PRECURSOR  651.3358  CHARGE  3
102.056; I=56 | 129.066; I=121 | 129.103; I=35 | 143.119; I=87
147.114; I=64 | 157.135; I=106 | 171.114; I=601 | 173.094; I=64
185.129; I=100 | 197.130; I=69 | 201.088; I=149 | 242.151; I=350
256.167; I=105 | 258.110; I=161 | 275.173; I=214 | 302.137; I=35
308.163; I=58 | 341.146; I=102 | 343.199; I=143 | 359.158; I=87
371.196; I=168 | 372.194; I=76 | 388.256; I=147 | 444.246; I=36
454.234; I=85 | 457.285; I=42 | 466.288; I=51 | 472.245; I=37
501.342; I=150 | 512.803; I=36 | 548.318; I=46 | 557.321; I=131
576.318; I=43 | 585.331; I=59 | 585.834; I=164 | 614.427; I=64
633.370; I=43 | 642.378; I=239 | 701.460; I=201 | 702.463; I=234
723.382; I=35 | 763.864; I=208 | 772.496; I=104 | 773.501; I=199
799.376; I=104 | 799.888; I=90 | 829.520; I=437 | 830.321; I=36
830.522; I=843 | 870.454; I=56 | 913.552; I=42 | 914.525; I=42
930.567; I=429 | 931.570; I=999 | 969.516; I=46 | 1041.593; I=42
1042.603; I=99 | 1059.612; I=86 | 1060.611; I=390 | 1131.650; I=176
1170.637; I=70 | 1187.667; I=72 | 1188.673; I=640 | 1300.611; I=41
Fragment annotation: y1 (147.114), y5 (576.318), y6 (723.382), y7 (870.454), y8 (969.516), y11 (1300.611), y13^2+ (763.864), y14^2+ (799.376), b2 (185.129), b3 (256.167), y1-18 (129.103), a2 (157.135), immonium E (102.056)
Possible peptides:
- ALAVAPESEDVFFASDRK, high
Mods: none | Molecular formula: C87H134N22O29 | Theoretical neutral mass: 1950.9687 Da | Precursor mass error: +8.6 ppm | Bonds covered: 10 of 17 | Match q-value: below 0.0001 | Measured neutral mass: 1950.986 Da | Residues the ladder does not order: A1-L2, P6-E7, S8-D10, A14-R17
Probable second peptide in the scan: IGAETGASILLGAK, 2+, precursor 650.88. Ions: b2 (171.114), b3 (242.151), y3 (275.173), b4 (371.196), y4 (388.256), b5 (472.245), y5 (501.342), y6 (614.427), y7 (701.460), y8 (772.496), y9 (829.520), y10 (930.567), y11 (1059.612), y13 (1187.667)

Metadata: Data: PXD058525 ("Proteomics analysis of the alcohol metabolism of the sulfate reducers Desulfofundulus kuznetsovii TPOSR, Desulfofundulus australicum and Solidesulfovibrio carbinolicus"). Enzymatic digestion was performed using trypsin. MS2 spectra: HCD, acquired on Orbitrap Exploris 480.